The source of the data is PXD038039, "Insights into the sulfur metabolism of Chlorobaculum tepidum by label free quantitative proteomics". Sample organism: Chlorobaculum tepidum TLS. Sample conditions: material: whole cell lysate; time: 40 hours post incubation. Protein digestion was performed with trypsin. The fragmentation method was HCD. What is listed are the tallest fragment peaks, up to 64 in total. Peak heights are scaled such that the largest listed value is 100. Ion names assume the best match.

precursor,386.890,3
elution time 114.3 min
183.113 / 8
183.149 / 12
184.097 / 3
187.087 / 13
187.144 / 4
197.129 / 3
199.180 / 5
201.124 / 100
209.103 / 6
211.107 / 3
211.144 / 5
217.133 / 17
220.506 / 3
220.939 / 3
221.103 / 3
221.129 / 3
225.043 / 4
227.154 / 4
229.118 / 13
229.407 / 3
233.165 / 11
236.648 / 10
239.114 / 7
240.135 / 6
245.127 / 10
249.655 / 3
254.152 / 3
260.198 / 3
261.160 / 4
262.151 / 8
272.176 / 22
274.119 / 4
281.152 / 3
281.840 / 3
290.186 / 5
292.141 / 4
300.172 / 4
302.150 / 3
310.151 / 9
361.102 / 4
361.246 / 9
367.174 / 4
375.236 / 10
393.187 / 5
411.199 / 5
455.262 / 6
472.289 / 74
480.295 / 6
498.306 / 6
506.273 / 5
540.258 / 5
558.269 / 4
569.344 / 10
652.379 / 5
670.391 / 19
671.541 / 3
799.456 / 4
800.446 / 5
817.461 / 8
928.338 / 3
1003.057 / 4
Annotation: 260.198 [y2 +LK], 361.246 [y3 +T], 498.306 [y4 +H], 249.655 [y4++], 569.344 [y5 +A], 670.391 [y6 +T], 817.461 [y7 +F], 229.118 [b2 +DL], 480.295 [y4-H2O], 652.379 [y6-H2O], 799.456 [y7-H2O], 211.107 [b2-H2O], 201.124 [a2], 292.141 [internal-TAH-H2O], 310.151 [internal-TAH], 411.199 [internal-TAHT]
Peptide matches:
  DLLFTAHTLK (99%)
Modifications: none | Intensity explained: 38% | Bond coverage: 7 of 9 | Protein: Phosphoserine phosphatase (serB, Q8KFZ7) | Taxon: Chlorobaculum tepidum | Neutral mass: 1157.648 Da | Stretches of unproven order: D1-L2, L9-K10